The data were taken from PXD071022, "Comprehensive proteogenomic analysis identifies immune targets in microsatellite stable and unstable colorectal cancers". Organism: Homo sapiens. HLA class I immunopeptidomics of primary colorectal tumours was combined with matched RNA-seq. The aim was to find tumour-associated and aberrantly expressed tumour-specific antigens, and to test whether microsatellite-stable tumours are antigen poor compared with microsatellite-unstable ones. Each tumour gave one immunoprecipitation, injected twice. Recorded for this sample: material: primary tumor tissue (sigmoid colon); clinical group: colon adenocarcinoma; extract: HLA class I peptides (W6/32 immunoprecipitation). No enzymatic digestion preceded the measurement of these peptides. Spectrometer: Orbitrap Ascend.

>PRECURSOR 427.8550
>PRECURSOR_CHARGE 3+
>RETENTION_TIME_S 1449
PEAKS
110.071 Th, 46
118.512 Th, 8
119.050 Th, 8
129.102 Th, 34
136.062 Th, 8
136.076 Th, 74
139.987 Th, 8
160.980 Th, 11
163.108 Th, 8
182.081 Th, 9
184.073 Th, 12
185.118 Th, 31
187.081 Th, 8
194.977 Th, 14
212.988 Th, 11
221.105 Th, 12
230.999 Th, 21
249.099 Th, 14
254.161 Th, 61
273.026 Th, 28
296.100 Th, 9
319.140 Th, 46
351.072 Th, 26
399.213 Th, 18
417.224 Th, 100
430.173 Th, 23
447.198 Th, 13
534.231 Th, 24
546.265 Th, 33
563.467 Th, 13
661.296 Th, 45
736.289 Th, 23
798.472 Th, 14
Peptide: RPYEDSSQHY [99%]
Molecular formula: C55H76N16O20
Monoisotopic mass: 1280.5422 Da
Mass error: +0.8 ppm
Matched intensity: 63%
Bond coverage: 8 of 9
Observed mass: 1280.543 Da
Residues whose order the peaks leave open: R1-P2
Peak identities:
182.081 → y(1)
319.140 → y(2)
447.198 → y(3)
534.231 → y(4)
736.289 → y(6)
254.161 → b(2)
417.224 → b(3)
546.265 → b(4)
661.296 → b(5)
430.173 → y(3)-NH3
399.213 → b(3)-H2O
110.071 → H immonium
136.076 → Y immonium